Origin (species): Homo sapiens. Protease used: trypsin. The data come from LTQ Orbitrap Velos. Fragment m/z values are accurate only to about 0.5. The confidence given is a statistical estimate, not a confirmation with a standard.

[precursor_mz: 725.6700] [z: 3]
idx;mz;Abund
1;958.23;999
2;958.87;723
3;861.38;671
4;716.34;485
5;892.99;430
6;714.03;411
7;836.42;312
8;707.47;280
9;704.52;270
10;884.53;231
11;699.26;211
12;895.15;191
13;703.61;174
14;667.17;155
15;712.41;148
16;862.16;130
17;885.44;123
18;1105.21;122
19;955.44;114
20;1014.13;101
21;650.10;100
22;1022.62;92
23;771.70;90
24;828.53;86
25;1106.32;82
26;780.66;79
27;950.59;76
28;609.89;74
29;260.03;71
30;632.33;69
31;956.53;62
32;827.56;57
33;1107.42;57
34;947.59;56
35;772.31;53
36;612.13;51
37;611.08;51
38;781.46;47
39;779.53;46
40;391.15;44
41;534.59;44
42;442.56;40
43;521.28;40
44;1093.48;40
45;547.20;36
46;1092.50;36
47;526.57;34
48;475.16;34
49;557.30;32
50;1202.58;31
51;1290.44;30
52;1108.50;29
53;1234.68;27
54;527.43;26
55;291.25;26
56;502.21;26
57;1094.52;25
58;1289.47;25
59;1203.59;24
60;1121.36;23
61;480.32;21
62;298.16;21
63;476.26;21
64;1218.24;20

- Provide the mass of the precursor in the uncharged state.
  2173.988 Da = 3 × (m/z − 1.00728).

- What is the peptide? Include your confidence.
  MQMLEDEDDLAYAETEK[Label:13C(6)15N(2)]K[Label:13C(6)15N(2)], 0.90

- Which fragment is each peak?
  y2 at 291.25, y4 at 521.28, y7 at 884.53, y8 at 955.44, y12^2 at 714.03, y13^2 at 771.70, y14^2 at 836.42, y15^2 at 892.99, y16^2 at 958.23, y17^2 at 1022.62, b2 at 260.03, b3 at 391.15, y5-18 at 632.33, y11^2 or y5 at 650.10, y7 iso1 at 885.44, y8 iso1 at 956.53

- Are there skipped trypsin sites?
  None present.

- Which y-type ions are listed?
  y2, y4, y7, y8, y12, y13, y14, y15, y16 and y17.

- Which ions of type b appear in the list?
  b2 and b3.